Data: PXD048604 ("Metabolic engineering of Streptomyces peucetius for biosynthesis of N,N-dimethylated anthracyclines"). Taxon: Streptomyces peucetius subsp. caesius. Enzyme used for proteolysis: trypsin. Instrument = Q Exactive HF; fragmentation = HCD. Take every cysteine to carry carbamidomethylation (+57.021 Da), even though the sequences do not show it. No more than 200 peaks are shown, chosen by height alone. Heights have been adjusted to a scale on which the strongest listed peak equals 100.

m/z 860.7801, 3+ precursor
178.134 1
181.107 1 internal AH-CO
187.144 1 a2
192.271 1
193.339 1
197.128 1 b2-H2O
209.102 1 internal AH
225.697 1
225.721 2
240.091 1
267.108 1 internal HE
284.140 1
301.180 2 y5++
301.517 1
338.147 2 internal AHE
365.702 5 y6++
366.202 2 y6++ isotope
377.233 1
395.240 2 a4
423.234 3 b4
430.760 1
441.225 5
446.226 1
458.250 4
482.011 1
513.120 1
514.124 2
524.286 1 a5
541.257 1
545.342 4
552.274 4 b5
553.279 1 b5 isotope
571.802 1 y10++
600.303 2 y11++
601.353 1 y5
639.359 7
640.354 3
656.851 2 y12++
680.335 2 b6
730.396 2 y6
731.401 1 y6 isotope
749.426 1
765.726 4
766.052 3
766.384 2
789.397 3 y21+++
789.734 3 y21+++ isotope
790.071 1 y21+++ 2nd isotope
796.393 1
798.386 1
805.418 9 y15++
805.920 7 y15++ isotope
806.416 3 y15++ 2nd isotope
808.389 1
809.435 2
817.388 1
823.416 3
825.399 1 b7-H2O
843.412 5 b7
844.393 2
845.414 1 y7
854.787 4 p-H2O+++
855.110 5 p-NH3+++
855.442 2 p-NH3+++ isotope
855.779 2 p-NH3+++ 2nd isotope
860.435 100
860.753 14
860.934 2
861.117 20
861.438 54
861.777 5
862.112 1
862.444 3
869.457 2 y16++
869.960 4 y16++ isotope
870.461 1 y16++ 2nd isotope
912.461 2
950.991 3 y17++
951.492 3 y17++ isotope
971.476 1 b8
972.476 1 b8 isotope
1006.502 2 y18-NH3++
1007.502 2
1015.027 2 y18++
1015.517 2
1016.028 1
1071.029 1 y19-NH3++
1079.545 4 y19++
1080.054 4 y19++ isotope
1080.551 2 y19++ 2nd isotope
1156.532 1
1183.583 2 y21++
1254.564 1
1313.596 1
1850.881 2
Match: LTAHEQYKPAEIGPTVDENGVRR (secure)
Modifications: none
Monoisotopic mass: 2579.3092 Da
Share of listed intensity explained: 30%
Bonds covered: 12 of 22
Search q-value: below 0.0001
Order taken from the database: L1-T2, A3-H4, P9-E11, P14-V16, N19-R23